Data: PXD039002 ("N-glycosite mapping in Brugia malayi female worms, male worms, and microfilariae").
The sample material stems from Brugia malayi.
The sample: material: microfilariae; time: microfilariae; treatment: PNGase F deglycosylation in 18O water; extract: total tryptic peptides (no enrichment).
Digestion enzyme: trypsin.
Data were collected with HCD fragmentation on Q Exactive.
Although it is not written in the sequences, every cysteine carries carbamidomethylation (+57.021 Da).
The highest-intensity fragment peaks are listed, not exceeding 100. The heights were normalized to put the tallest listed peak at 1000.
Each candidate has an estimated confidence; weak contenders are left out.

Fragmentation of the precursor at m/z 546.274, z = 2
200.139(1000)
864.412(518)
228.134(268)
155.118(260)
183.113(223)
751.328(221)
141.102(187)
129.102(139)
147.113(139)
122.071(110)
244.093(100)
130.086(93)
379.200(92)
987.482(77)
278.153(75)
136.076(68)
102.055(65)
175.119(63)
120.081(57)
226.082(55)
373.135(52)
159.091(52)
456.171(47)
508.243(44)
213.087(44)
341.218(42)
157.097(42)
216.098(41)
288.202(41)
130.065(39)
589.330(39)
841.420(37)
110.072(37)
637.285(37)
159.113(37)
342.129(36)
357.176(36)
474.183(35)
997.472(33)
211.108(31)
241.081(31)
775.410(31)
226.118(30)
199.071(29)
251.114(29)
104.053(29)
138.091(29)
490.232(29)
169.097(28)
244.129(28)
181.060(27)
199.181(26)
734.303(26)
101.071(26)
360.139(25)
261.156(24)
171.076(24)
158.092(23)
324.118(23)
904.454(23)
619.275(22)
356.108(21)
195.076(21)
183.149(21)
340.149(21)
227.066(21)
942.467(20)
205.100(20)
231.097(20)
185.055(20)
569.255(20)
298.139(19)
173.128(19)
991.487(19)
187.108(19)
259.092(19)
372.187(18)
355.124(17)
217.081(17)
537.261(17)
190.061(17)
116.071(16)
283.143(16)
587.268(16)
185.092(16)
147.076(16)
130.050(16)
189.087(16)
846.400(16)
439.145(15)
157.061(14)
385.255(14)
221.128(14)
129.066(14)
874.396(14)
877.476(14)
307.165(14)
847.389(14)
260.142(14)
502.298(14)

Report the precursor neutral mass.
In daltons, 1090.533, from (m/z − 1.00728) × 2.

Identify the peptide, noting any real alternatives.
NIINEETMK
Confidence: high, 99%
Next best: -

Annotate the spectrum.
102.055 is immonium E, 104.053 is immonium M, 129.102 is y1-H2O, 130.086 is y1-NH3, 147.113 is y1, 200.139 is a2, 211.108 is b2-NH3, 213.087 is int(ET-H2O), 216.098 is int(NE-CO), 226.082 is int(NE-H2O), 228.134 is b2, 231.097 is int(ET), 241.081 is int(EE-H2O), 244.093 is int(NE), 259.092 is int(EE), 260.142 is y2-H2O, 278.153 is y2, 341.218 is b3, 342.129 is int(EET-H2O), 355.124 is int(NEE-H2O), 357.176 is int(INE), 360.139 is int(EET), 373.135 is int(NEE), 379.200 is y3, 474.183 is int(NEET), 490.232 is y4-H2O, 508.243 is y4, 619.275 is y5-H2O, 637.285 is y5, 734.303 is y6-NH3, 751.328 is y6, 846.400 is y7-H2O, 847.389 is y7-NH3, 864.412 is y7

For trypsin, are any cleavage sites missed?
No missed sites.